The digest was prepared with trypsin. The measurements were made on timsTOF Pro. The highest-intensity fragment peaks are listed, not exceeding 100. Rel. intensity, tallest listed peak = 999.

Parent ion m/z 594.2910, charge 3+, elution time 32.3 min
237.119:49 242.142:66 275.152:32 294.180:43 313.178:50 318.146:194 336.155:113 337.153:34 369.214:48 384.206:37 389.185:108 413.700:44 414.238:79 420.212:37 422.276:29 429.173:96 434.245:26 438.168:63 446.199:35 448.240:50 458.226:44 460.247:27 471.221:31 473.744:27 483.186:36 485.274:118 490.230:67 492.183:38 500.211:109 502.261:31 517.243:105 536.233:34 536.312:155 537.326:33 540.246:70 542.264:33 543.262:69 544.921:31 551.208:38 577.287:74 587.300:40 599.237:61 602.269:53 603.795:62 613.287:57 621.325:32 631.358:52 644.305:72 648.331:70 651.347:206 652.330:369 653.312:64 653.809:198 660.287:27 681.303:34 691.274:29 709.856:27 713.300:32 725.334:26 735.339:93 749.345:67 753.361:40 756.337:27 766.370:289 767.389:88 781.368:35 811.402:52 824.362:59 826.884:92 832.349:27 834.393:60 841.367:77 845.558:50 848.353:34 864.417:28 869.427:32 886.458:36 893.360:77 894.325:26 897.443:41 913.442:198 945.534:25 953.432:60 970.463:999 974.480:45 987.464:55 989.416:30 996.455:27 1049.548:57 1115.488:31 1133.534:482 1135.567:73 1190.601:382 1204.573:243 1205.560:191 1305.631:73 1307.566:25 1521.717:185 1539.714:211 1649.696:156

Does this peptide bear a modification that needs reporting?
Negative.

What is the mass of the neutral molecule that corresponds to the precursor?
1779.851 Da, found by subtracting 1.00728 from the m/z and multiplying the difference by 3.

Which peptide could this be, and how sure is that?
LQAYTAYGFDDNKFK (prob. 0.99)

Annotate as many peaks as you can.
{"y8": 970.463, "y9": 1133.534, "y6": 766.370, "y10": 1204.573, "y13": 1539.714, "y5": 651.347, "y7": 913.442, "internal-AYT-H2O": 318.146, "y13-H2O": 1521.717, "y4": 536.312, "internal-AYT": 336.155, "b13-H2O 2+": 735.339, "b5": 577.287, "y11": 1305.631, "y11-H2O 2+": 644.305, "b6": 648.331, "y6-NH3": 749.345, "y12 3+": 490.230, "y11 2+": 653.312, "y14 2+": 834.393, "y8-NH3": 953.432, "b7": 811.402, "y2": 294.180, "internal-YGFD": 483.186, "y3": 422.276}